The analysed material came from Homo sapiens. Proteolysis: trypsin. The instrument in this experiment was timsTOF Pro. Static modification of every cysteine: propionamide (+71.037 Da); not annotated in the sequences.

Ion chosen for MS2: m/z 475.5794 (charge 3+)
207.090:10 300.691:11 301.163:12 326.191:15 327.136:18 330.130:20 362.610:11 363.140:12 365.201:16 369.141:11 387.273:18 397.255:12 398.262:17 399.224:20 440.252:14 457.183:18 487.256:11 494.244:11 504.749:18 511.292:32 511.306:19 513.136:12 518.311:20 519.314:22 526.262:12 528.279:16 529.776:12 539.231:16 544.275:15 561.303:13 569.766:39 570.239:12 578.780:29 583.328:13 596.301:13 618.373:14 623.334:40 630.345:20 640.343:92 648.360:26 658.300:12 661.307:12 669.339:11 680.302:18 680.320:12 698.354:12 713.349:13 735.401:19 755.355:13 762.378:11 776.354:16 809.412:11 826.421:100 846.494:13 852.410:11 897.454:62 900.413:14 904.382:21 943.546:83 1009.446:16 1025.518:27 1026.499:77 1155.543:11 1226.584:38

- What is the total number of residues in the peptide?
  Number of residues: 12.

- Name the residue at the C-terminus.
  It is lysine (K).

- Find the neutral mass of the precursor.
  M = (m/z − 1.00728) × 3 = 1423.716 Da.

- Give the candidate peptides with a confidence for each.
  VVAEEAWENHLK
Assignment confidence: very strong

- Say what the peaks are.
  330.130 [internal-AEE], 397.255 [y3], 399.224 [b4], 504.749 [y8-H2O 2+], 511.292 [y4], 569.766 [y9-NH3 2+], 640.343 [y5], 826.421 [y6], 897.454 [y7], 1026.499 [y8], 1155.543 [y9], 1226.584 [y10]

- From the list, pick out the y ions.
  y3, y4, y5, y6, y7, y8, y9 and y10.

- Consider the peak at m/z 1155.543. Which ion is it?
  Ion: y9. m/z: 1155.543. Corresponds to the last 9 residues (EEAWENHLK), charge 1+.

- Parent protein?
  Ubiquitin carboxyl-terminal hydrolase 15 (USP15, Q9Y4E8), residues 417 to 428.

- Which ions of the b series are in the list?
  b4.